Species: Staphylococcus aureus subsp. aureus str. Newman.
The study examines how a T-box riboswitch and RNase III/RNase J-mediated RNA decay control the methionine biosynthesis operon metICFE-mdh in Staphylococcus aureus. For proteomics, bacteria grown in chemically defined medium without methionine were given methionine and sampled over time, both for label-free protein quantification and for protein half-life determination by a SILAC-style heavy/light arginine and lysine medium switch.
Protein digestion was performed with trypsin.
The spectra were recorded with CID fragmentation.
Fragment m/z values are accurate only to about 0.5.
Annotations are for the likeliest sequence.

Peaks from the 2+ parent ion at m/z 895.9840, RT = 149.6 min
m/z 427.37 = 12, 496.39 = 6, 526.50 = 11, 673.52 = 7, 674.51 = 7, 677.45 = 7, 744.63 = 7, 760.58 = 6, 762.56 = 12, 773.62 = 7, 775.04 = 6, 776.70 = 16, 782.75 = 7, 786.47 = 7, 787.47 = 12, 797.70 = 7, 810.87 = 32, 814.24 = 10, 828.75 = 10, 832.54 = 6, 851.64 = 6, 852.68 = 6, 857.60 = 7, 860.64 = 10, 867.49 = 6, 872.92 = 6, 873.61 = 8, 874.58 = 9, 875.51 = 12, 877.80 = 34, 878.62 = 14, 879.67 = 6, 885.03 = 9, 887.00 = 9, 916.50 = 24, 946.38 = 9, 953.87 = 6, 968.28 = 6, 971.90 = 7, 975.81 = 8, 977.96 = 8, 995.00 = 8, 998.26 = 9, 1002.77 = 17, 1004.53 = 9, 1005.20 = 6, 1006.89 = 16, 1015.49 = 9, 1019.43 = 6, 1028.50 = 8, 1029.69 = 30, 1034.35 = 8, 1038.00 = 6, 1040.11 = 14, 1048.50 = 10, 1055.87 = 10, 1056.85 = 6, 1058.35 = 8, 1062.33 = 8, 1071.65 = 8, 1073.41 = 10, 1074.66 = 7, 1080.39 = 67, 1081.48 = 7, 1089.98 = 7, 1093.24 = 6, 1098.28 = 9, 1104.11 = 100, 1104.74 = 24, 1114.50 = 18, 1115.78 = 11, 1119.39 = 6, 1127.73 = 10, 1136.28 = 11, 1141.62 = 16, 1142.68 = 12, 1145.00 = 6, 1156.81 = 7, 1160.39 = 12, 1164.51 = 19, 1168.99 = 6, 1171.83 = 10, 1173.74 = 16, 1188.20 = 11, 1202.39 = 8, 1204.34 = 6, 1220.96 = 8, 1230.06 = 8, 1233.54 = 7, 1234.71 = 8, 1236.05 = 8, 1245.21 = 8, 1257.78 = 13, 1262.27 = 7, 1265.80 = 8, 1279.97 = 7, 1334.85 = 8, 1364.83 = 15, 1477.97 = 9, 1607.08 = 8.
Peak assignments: 427.37 (y3 +LER[Label:13C(6)15N(4)]) | 526.50 (y4 +V) | 673.52 (y5 +F) | 787.47 (y6 +N) | 916.50 (y7 +E) | 1029.69 (y8 +L) | 1257.78 (y10 +DL) | 852.68 (y14 2+) | 762.56 (b7) | 875.51 (b8 +L) | 1004.53 (b9 +E) | 1265.80 (b11 +NF) | 1364.83 (b12 +V) | 1477.97 (b13 +L) | 1607.08 (b14 +E) | 744.63 (b7-H2O) | 857.60 (b8-H2O) | 887.00 (prec-H2O 2+)
Best candidate: SAYLVDLLENFVLER[Label:13C(6)15N(4)] (0.90)
Modified residues: a heavy SILAC label on R15; Molecular formula: C76[13C]6H129N15[15N]4O25; Monoisotopic mass: 1789.9490 Da; Mass error: +2.5 ppm; Backbone bonds with an ion: 10 of 14; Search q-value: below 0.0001; Protein match: ATP-dependent helicase/deoxyribonuclease subunit B (addB, A6QFH7); Species: Staphylococcus aureus; Precursor neutral mass: 1789.953 Da